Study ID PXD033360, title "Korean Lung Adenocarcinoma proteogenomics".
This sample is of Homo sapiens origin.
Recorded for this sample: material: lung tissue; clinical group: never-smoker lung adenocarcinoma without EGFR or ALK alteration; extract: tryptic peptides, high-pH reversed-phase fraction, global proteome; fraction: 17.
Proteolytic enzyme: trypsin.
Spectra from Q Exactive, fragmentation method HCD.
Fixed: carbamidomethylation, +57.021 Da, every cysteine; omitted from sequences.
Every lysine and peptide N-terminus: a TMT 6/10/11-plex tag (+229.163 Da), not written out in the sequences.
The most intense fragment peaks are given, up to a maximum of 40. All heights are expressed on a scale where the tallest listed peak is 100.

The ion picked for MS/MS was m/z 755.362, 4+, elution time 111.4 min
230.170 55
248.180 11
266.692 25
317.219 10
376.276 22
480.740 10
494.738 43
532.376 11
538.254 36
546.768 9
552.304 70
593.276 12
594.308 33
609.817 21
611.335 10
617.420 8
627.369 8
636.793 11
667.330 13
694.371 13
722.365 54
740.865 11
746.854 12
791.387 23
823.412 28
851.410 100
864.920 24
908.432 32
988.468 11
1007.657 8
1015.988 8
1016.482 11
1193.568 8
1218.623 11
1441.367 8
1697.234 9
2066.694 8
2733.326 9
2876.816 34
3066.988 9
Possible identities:
1. SYNQEHSQSFTFDDAQQEDRK (prob. 99%)
Calculated mass: 3017.4157 Da
Matched intensity: 80%
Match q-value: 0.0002
Taxon: Homo sapiens
Observed mass: 3017.419 Da
Fragment matches:
230.170 55 whole tag
248.180 11 ?
266.692 25 y_2²⁺
317.219 10 ?
376.276 22 y_1
480.740 10 ?
494.738 43 b_6²⁺
532.376 11 y_2
538.254 36 b_7²⁺
546.768 9 ?
552.304 70 y_7²⁺
593.276 12 b_8-H2O²⁺
594.308 33 b_3
609.817 21 y_8²⁺
611.335 10 ?
617.420 8 ?
627.369 8 ?
636.793 11 b_9-H2O²⁺
667.330 13 y_9²⁺
694.371 13 a_4
722.365 54 b_4
740.865 11 y_10²⁺
746.854 12 ?
791.387 23 y_11²⁺
823.412 28 a_5
851.410 100 b_5
864.920 24 y_12²⁺
908.432 32 y_13²⁺
988.468 11 b_6
1007.657 8 ?
1015.988 8 y_15²⁺
1016.482 11 y_15²⁺+i
1193.568 8 ?
1218.623 11 y_8
1441.367 8 ?
1697.234 9 ?
2066.694 8 ?
2733.326 9 ?
2876.816 34 ?
3066.988 9 ?